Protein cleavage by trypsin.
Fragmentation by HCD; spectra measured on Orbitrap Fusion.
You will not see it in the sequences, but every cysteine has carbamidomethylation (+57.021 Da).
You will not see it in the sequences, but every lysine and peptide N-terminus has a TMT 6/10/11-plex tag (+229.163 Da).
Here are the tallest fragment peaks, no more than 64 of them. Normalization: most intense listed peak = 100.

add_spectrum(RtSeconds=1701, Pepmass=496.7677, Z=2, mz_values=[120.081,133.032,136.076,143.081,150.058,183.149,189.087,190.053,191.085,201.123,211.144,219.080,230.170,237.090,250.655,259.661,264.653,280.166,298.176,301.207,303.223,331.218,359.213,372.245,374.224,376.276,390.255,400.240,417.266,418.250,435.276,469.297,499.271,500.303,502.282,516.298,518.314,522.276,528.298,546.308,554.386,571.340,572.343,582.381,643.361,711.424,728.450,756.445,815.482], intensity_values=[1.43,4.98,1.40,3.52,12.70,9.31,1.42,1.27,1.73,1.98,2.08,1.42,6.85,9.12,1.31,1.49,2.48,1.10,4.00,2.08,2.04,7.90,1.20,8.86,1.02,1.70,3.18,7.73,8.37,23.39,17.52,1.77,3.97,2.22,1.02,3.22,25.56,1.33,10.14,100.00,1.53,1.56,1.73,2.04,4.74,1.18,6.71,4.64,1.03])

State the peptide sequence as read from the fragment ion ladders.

The precursor is at m/z 496.7677, its charge is 2+, and its neutral mass is 991.521 Da.

Reading the b ions from the N-terminus, with a proton (1.007) as the start:
b1 331.218: +330.211 = T with the terminal +229.16
b2 418.250: +87.032 = S
b3 546.308: +128.058 = Q
b4 643.361: +97.053 = P
b5 756.445: +113.084 = L/I
From the last b ion to the whole peptide (MH+, less water): 218.07 = maybe A + M(+15.99), or M + S; order not shown

That gives TSQPL[218.07]; these steps do not settle the rest. Leu and Ile weigh the same, so both are written L.

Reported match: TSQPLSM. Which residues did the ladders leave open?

218.07 = SM (calculated 218.073)
The whole peptide comes to 991.521 Da, against 991.521 measured.

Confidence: 99%
Peak annotations: b3 (546.31); a3 (518.31); b2 (418.25); y1 (150.06); b3-H2O (528.30); PL-CO internal (183.15); y2 (237.09); b1 (331.22); b2-H2O (400.24); intact tag (230.17); a5 (728.45); b4 (643.36); b5 (756.45); PLS internal (298.18); a2 (390.26); PL internal (211.14); a1 (303.22); LS internal (201.12); y2-H2O (219.08); PLS-H2O internal (280.17)